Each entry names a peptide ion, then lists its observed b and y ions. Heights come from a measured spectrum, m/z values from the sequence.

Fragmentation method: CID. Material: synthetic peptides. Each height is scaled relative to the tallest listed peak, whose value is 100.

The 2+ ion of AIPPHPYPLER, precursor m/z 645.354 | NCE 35
{553.293, 100} = y9^2+
{456.240, 10} = y7^2+
{774.414, 3} = y6
{1008.526, 2} = y8
{1105.579, 1} = y9
{516.293, 1} = b5
{911.473, 1} = y7
{514.298, 1} = y4
{609.835, 1} = y10^2+
{387.711, 1} = y6^2+
{504.767, 1} = y8^2+
{776.409, 1} = b7
{677.362, 1} = y5
{1115.588, 1} = b10
{613.346, 1} = b6
{282.181, 1} = b3
{304.162, 1} = y2
{417.246, 1} = y3
{558.298, 1} = b10^2+
{379.234, 1} = b4
{185.128, 1} = b2
{873.462, 1} = b8
{307.176, 1} = b6^2+
{339.184, 1} = y5^2+
{258.650, 1} = b5^2+
{1218.663, 1} = y10

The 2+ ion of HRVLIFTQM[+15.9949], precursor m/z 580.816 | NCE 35
{619.404, 100} = b5
{766.472, 55} = b6
{542.228, 52} = y4
{506.320, 40} = b4
{498.293, 35} = b8^2+
{995.578, 31} = b8
{867.464, 29} = y7
{867.520, 29} = b7
{395.159, 24} = y3
{294.112, 23} = y2
{294.167, 23} = b2
{655.312, 18} = y5
{434.264, 8} = b7^2+
{393.236, 5} = b3
{768.396, 4} = y6
{166.053, 4} = y1
{383.740, 3} = b6^2+
{1023.566, 3} = y8
{512.286, 1} = y8^2+
{310.206, 1} = b5^2+

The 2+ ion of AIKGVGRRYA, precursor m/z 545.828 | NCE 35
{510.309, 100} = y9^2+
{419.772, 14} = b8^2+
{453.767, 6} = y8^2+
{469.313, 5} = b5
{409.219, 4} = y3
{389.720, 4} = y7^2+
{778.432, 3} = y7
{370.245, 3} = b4
{682.436, 2} = b7
{526.335, 2} = b6
{622.342, 2} = y5
{906.527, 1} = y8
{313.223, 1} = b3
{721.410, 1} = y6
{185.128, 1} = b2
{253.118, 1} = y2
{361.209, 1} = y6^2+
{838.537, 1} = b8
{235.160, 1} = b5^2+
{1019.611, 1} = y9

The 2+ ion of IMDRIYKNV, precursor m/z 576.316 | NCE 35
{920.502, 100} = b7
{517.776, 87} = b8^2+
{792.407, 65} = b6
{792.473, 65} = y6
{460.755, 32} = b7^2+
{232.129, 21} = y2
{629.344, 20} = b5
{519.774, 20} = y8^2+
{360.159, 17} = b3
{360.224, 17} = y3
{907.500, 15} = y7
{454.253, 11} = y7^2+
{523.287, 10} = y4
{516.260, 9} = b4
{396.707, 9} = b6^2+
{396.740, 9} = y6^2+
{245.132, 6} = b2
{1038.540, 3} = y8
{636.372, 2} = y5
{1034.545, 1} = b8
{315.176, 1} = b5^2+
{262.147, 1} = y4^2+

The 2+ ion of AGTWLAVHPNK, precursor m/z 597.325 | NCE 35
{665.373, 100} = y6
{358.208, 71} = y3
{778.457, 61} = y7
{836.441, 55} = b8
{495.267, 39} = y4
{482.772, 37} = y8^2+
{533.296, 26} = y9^2+
{524.272, 18} = b10^2+
{964.536, 16} = y8
{561.806, 13} = y10^2+
{529.277, 11} = b5
{699.382, 11} = b7
{261.156, 8} = y2
{1047.537, 7} = b10
{416.193, 6} = b4
{230.114, 5} = b3
{1065.584, 5} = y9
{933.494, 3} = b9
{467.251, 3} = b9^2+
{600.314, 2} = b6
{333.190, 1} = y6^2+
{1122.605, 1} = y10
{297.672, 1} = y5^2+

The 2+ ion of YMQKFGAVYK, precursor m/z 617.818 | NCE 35
{684.372, 100} = y6
{812.466, 78} = y7
{940.525, 71} = y8
{536.286, 50} = y9^2+
{537.303, 49} = y5
{925.460, 40} = b8
{1088.523, 32} = b9
{310.176, 24} = y2
{470.766, 24} = y8^2+
{423.170, 20} = b3
{698.333, 17} = b5
{295.111, 14} = b2
{826.392, 11} = b7
{409.245, 9} = y3
{551.265, 9} = b4
{1071.566, 9} = y9
{480.282, 7} = y4
{755.354, 5} = b6
{544.765, 3} = b9^2+
{378.181, 1} = b6^2+
{269.155, 1} = y5^2+

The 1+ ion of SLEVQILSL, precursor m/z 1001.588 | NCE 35
{870.493, 100} = b8
{783.461, 84} = b7
{670.377, 42} = b6
{557.293, 8} = b5
{672.429, 5} = y6
{573.361, 4} = y5
{914.556, 4} = y8
{801.472, 3} = y7
{429.234, 3} = b4
{330.166, 2} = b3
{445.302, 1} = y4
{332.218, 1} = y3

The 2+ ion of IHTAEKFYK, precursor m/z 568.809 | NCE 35
{886.467, 100} = y7
{251.150, 56} = b2
{785.419, 26} = y6
{552.278, 23} = b5
{990.504, 13} = b8
{495.756, 9} = b8^2+
{585.340, 9} = y4
{714.382, 7} = y5
{352.198, 7} = b3
{457.245, 6} = y3
{310.176, 6} = y2
{680.373, 6} = b6
{827.441, 4} = b7
{414.224, 3} = b7^2+
{357.695, 2} = y5^2+
{293.173, 1} = y4^2+
{423.235, 1} = b4
{340.690, 1} = b6^2+
{212.121, 1} = b4^2+
{1023.526, 1} = y8

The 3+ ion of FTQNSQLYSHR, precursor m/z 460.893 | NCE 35
{566.778, 100} = y9^2+
{617.302, 87} = y10^2+
{562.273, 36} = y4
{399.210, 26} = y3
{249.123, 22} = b2
{502.749, 21} = y8^2+
{675.357, 13} = y5
{281.640, 11} = y4^2+
{706.315, 10} = b6
{338.182, 8} = y5^2+
{445.728, 7} = y7^2+
{819.400, 4} = b7
{312.178, 4} = y2
{578.257, 3} = b5
{175.119, 3} = y1
{491.225, 3} = b4
{803.416, 3} = y6
{402.212, 3} = y6^2+
{200.109, 1} = y3^2+
{890.448, 1} = y7
{377.182, 1} = b3
{603.781, 1} = b10^2+
{156.593, 1} = y2^2+
{1004.491, 1} = y8
{982.463, 1} = b8
{1069.495, 1} = b9

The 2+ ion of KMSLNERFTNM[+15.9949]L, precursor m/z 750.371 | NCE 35
{684.824, 100} = b11^2+
{1240.599, 71} = y10
{1371.640, 41} = y11
{1040.483, 38} = y8
{797.397, 30} = y6
{686.323, 29} = y11^2+
{926.440, 19} = y7
{611.306, 18} = b10^2+
{1107.562, 18} = b9
{703.344, 18} = b6
{1006.514, 17} = b8
{859.445, 16} = b7
{1153.567, 14} = y9
{1221.604, 14} = b10
{641.296, 10} = y5
{393.180, 9} = y3
{279.137, 7} = y2
{620.803, 6} = y10^2+
{260.143, 6} = b2
{460.259, 6} = b4
{494.228, 5} = y4
{574.302, 4} = b5
{347.175, 3} = b3
{503.761, 3} = b8^2+
{554.284, 3} = b9^2+
{430.226, 2} = b7^2+
{577.287, 2} = y9^2+
{1368.640, 2} = b11
{399.202, 1} = y6^2+
{352.176, 1} = b6^2+

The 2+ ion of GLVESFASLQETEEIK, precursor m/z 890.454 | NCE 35
{1076.547, 100} = y9
{876.431, 67} = y7
{1147.584, 60} = y10
{1161.579, 56} = b11
{1633.796, 47} = b15
{748.372, 33} = y6
{619.330, 32} = y5
{989.515, 31} = y8
{704.361, 30} = b7
{1294.652, 22} = y11
{1381.685, 19} = y12
{518.282, 18} = y4
{1262.626, 18} = b12
{791.393, 15} = b8
{1520.712, 14} = b14
{904.477, 13} = b9
{1032.536, 13} = b10
{1391.669, 12} = b13
{633.324, 11} = b6
{389.239, 8} = y3
{755.867, 8} = y13^2+
{805.401, 7} = y14^2+
{486.256, 7} = b5
{1510.727, 7} = y13
{574.296, 3} = y10^2+
{399.224, 3} = b4
{861.943, 3} = y15^2+
{260.197, 2} = y2
{647.830, 1} = y11^2+
{270.181, 1} = b3
{1609.796, 1} = y14
{495.261, 1} = y8^2+
{538.777, 1} = y9^2+